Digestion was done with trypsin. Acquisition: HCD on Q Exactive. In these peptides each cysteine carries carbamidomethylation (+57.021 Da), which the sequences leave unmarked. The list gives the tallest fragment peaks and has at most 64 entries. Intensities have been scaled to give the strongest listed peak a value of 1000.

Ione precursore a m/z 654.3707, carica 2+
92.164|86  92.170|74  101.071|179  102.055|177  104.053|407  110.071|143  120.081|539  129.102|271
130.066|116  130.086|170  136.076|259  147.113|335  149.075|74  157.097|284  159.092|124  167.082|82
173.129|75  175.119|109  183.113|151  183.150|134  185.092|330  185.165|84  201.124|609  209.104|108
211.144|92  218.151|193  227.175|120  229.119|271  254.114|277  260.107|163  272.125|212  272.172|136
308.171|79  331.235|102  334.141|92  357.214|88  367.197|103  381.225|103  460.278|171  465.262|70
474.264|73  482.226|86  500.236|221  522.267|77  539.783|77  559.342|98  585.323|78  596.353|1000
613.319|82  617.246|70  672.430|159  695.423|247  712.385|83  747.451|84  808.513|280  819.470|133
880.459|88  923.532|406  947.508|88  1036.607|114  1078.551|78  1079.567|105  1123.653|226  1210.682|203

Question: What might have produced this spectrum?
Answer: PSSLDLVPNLPR (high)

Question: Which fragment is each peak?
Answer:
- y(5), 596.353
- y(8), 923.532
- b(2), 185.092
- a(2), 157.097
- b(3)-H2O, 254.114
- y(6), 695.423
- y(10), 1123.653
- b(5), 500.236
- b(3), 272.125
- y(11), 1210.682
- y(2), 272.172
- y(9), 1036.607
- y(1), 175.119
- b(4)-H2O, 367.197
- b(5)-H2O, 482.226
- b(7), 712.385
- b(6), 613.319
- b(2)-H2O, 167.082
- a(6), 585.323

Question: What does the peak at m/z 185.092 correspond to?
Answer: The m/z 185.092 peak is b(2), meaning the first 2 residues (PS), charge 1+.

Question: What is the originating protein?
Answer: Synaptopodin (Synpo, Q8CC35), residues 837 to 848.